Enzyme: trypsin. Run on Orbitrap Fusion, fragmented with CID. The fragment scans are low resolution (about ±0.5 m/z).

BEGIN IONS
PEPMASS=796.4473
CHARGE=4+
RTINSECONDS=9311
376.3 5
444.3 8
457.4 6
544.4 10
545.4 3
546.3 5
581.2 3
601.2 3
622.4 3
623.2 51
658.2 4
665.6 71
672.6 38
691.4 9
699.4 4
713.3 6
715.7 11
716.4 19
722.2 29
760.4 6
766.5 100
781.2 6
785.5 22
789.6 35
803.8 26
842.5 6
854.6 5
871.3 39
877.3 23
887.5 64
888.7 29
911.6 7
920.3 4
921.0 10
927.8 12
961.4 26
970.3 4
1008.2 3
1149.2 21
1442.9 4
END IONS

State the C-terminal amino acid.
K (lysine).

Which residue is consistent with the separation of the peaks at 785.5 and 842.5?
The separation is 57.0, consistent with glycine (G) at residue mass 57.0.

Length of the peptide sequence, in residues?
It contains 22 residues.

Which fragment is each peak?
376.3 y1, 444.3 b2, 546.3 y3, 581.2 y11(3+), 623.2 y7(2+), 665.6 b10(2+), 672.6 y8(2+) or b4, 716.4 y9(2+), 722.2 b11(2+), 781.2 y16(3+), 785.5 b5, 789.6 y10(2+), 803.8 b12(2+), 842.5 b6, 871.3 y11(2+), 877.3 b13(2+), 887.5 y6, 927.8 y12(2+), 961.4 b15-H2O(2+) or b15-NH3(2+), 970.3 b15(2+), 1442.9 b11

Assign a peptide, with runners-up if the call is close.
(+229.16)-VDEVLGPFNELYFSVK(+229.16)PDEGIK(+229.16) (prob. 0.99)

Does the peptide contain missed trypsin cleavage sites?
No missed sites.

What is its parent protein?
H/ACA ribonucleoprotein complex subunit (PAPYR_1175, A0ABQ8USB6), residues 84 to 105.